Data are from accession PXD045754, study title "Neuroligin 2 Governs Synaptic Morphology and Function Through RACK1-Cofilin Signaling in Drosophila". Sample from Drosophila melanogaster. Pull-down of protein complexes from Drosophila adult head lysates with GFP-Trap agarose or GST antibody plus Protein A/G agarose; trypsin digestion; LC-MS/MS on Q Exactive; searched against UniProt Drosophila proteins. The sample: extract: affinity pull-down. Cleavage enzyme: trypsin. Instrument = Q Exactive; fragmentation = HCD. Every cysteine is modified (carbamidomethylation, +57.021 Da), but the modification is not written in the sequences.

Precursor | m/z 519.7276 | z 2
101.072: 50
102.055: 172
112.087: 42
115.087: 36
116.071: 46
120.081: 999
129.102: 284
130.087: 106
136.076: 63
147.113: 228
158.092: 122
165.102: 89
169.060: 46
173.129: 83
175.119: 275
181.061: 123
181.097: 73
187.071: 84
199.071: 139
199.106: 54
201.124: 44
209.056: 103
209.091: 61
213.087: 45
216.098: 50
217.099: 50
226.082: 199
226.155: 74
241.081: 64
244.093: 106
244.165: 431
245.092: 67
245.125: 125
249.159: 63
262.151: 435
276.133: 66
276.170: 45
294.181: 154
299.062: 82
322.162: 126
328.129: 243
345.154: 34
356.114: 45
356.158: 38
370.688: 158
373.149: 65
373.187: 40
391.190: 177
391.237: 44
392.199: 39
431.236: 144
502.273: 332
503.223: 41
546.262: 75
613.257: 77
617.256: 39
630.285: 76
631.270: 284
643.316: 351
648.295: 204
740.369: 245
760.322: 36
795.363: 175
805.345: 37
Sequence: ENFQEESR, probability 99%
Modified residues: none
Error: -0.7 ppm
Bonds covered: 5 of 7
Species: Drosophila melanogaster
Order not fixed by the main ion series: E1-N2, Q4-E5
Peak labels: {"y1": 175.12, "y2": 262.15, "y3": 391.19, "y5": 648.30, "y6": 795.36, "b2": 244.09, "y1-NH3": 158.09, "y2-NH3": 245.13, "y3-H2O": 373.19, "y5-H2O": 630.29, "y5-NH3": 631.27, "b2-H2O": 226.08, "b3-H2O": 373.15, "a1": 102.06, "a2": 216.10, "internal FQ": 276.13, "imm. Q": 101.07, "imm. R-NH3": 112.09, "imm. F": 120.08}
Another precursor seems to contribute: EGIPPDQQR [z=2] - b2 187.07, y3 431.24, y4 546.26, y5 643.32, y6 740.37